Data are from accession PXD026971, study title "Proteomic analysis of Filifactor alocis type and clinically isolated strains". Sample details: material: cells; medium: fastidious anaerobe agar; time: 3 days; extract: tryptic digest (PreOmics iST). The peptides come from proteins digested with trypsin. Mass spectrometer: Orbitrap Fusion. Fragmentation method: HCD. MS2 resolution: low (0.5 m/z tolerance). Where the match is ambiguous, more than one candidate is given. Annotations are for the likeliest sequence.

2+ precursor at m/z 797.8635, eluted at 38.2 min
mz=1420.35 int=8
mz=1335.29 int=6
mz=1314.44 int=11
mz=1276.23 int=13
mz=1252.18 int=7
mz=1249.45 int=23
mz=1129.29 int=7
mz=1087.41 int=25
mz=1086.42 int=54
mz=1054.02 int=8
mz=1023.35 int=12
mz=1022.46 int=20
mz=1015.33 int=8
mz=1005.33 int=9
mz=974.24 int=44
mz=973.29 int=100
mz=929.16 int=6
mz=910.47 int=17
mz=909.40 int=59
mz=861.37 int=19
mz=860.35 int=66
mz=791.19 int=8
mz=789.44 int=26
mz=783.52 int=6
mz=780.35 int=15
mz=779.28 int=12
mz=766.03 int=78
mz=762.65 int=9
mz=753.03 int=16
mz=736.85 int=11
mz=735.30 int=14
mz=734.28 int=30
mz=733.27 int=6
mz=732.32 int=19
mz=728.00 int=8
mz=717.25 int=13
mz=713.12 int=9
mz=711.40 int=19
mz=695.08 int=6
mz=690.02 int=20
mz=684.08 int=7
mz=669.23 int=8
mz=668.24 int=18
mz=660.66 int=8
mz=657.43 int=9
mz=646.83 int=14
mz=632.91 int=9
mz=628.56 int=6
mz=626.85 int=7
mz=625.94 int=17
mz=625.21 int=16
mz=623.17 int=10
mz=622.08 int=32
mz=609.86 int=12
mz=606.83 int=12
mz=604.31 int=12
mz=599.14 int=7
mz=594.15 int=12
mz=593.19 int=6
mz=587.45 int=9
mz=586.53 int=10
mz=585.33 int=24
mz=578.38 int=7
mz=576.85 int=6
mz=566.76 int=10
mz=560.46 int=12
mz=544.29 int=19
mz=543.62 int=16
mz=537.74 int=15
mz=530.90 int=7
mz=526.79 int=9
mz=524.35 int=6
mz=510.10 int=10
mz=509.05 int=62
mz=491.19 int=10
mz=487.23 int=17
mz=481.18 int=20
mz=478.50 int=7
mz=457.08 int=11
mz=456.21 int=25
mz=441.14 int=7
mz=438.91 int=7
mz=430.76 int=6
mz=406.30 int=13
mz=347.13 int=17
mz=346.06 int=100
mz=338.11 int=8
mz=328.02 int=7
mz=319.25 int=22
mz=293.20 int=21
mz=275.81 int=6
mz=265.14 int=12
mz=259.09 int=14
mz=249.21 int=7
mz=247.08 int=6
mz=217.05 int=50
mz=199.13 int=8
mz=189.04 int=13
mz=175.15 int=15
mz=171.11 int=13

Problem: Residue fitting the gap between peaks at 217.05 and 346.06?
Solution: The two peaks differ by 129.01; this matches glutamate (E), residue mass 129.04.

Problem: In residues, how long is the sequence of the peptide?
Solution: 13 residues in total.

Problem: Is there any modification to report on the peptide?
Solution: Yes, modified as follows: oxidation on M8.

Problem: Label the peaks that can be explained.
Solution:
y1 +R 175.15
y3 +GS 319.25
y4 +H 456.21
y5 +E 585.33
y6 +M(+15.99) 732.32
y7 +Q 860.35
y7 2+ 430.76
y8 +L 973.29
y8 2+ 487.23
y9 +I 1086.42
y10 +Y 1249.45
y10 2+ 625.21
y11 2+ +E 690.02
b2 +SE 217.05
b3 +E 346.06
b4 +Y 509.05
b5 +I 622.08
b2-H2O 199.13
b3-H2O 328.02
b4-H2O 491.19
b5-H2O 604.31
b6-H2O 717.25
a2 189.04
a4 481.18
a5 594.15
b4 13C 510.10
y5 13C 586.53
b5 13C 623.17
y6 13C 733.27
y7 13C 861.37
y8 13C 974.24
y9 13C 1087.41

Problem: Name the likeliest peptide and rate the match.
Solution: SEEYILQM(+15.99)EHGSR (99%)

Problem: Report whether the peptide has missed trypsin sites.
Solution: Count: 0.

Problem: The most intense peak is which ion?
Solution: The ion b3 accounts for m/z 346.06: the first 3 residues (SEE), charge 1+.

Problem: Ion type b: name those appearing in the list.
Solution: b2, b3, b4 and b5.

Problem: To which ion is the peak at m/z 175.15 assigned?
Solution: The peak at m/z 175.15 comes from y1, that is, the last residue (R), charge 1+.